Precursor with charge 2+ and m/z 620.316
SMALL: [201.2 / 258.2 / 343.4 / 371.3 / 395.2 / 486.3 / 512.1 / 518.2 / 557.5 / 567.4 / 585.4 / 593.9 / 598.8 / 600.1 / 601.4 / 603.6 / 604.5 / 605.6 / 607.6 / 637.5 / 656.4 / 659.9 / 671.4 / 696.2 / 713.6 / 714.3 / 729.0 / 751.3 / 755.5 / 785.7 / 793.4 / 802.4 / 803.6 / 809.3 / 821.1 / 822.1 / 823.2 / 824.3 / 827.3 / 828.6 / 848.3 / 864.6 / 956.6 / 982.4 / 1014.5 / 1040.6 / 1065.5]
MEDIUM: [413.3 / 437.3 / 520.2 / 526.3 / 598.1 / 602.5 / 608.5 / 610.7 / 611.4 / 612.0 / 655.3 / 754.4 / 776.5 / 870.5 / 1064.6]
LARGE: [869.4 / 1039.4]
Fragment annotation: 869.4 = y7+ | 1039.4 = y9+ | 655.3 = y5+ | 611.4 = p-H2O++ | 413.3 = y3+ | 754.4 = y6+ | 526.3 = y4+ | 870.5 = y7+ M+1 | 520.2 = y9++ | 371.3 = b4+ | 258.2 = b3+ | 343.4 = a4+ | 585.4 = b6+ | 395.2 = y3-H2O+ | 714.3 = b7+ | 486.3 = b5+ | 1040.6 = y9+ M+1 | 956.6 = b9+ | 201.2 = b2+ | 656.4 = y5+ M+1 | 755.5 = y6+ M+1
First choice: SLGIDVELEQH
Est. probability: 99%
Modifications: none
Calculated mass: 1238.6143 Da
Precursor neutral mass: 1238.617 Da

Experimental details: The proteins underwent trypsin digestion. MS2 resolution: low (0.5 m/z tolerance).